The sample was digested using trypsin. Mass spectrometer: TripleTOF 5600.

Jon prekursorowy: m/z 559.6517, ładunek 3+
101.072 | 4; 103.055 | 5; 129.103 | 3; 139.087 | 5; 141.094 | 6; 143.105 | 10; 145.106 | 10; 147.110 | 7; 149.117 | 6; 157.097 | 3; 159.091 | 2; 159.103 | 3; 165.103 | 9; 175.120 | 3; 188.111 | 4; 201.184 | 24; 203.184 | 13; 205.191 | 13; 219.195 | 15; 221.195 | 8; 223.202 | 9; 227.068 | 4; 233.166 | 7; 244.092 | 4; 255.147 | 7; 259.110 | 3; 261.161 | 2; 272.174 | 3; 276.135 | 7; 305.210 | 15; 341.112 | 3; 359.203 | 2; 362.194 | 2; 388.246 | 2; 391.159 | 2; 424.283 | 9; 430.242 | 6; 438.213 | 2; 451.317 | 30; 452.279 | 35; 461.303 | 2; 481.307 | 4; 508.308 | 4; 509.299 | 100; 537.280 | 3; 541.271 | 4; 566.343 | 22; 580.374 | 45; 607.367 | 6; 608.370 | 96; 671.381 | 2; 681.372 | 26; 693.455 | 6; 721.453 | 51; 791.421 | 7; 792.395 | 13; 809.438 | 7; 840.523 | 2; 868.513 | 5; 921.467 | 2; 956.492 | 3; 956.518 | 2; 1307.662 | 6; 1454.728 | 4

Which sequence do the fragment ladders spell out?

With a charge of 3+, the precursor at m/z 559.6517 amounts to 1675.933 Da as a neutral molecule.

For the y series, read from the C-terminus and start from water plus a proton (19.018):
y1 451.317: +432.299 = K(+304.21)
y2 566.343: +115.026 = D
y3 681.372: +115.029 = D
y4 809.438: +128.066 = Q
y5 956.492: +147.054 = F
Subtracting the last y ion from MH+: 720.45 = a gap of unknown composition

Series: b; read from: N-terminus; start: a proton (1.007):
b1 452.279: +451.272 = F with the terminal +304.21
b2 509.299: +57.020 = G
b3 608.370: +99.071 = V
b4 721.453: +113.083 = L/I
b5 868.513: +147.060 = F

The peptide that matches is [iTRAQ8plex]-FGVLFQDDK[iTRAQ8plex], with a calculated mass of 1675.939 Da. Caveat: nothing in these steps tells L from I.

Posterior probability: 0.99
Fragment assignments: 451.32 (y1), 566.34 (y2), 681.37 (y3), 809.44 (y4), 956.49 (y5), 452.28 (b1), 509.30 (b2), 608.37 (b3), 721.45 (b4), 868.51 (b5), 791.42 (y4-H2O), 792.40 (y4-NH3), 424.28 (a1), 481.31 (a2), 580.37 (a3), 693.46 (a4), 840.52 (a5), 129.10 (internal GV-CO), 157.10 (internal GV), 244.09 (internal QD), 276.14 (internal FQ), 391.16 (internal FQD), 101.07 (imm Q), 305.21 (tag ion)